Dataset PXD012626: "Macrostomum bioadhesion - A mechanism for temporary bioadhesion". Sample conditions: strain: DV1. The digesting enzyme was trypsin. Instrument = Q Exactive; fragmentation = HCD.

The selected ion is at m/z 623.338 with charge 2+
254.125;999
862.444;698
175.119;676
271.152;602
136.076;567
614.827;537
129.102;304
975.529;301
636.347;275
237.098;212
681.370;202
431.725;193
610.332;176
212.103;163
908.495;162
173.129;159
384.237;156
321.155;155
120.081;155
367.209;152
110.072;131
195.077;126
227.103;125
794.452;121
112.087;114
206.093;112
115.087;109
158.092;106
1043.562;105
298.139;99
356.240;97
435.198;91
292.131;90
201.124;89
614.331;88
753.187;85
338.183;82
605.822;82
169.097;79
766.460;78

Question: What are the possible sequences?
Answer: NRLPEALNYR
Probability: 0.99
Close rivals: nothing close

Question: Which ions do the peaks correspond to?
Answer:
254.13 b2-NH3
862.44 y7
175.12 y1
271.15 b2
136.08 Y immonium
614.83 prec-NH3(2+)
975.53 y8
636.35 y5
681.37 b6
431.73 y7(2+)
610.33 b5
908.50 b8
384.24 b3
321.16 y2-NH3
367.21 b3-NH3
227.10 internal PE
794.45 b7
112.09 R-NH3 immonium
158.09 y1-NH3
298.14 internal PEA
356.24 a3
435.20 y3-NH3
614.33 prec-H2O(2+)
338.18 y2
766.46 a7

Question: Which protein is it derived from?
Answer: VWFD domain-containing protein (A0A1I8H5S9), residues 2381 to 2390; the same sequence is also encoded elsewhere (other genes: 3).

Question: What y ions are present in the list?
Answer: y1, y2, y5, y7 and y8.

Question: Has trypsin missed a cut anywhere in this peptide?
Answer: 1; cleavage was missed after R2.

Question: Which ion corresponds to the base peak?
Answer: The ion observed at m/z 254.125 is b2-NH3. It represents the first 2 residues (NR), charge 1+ after loss of ammonia.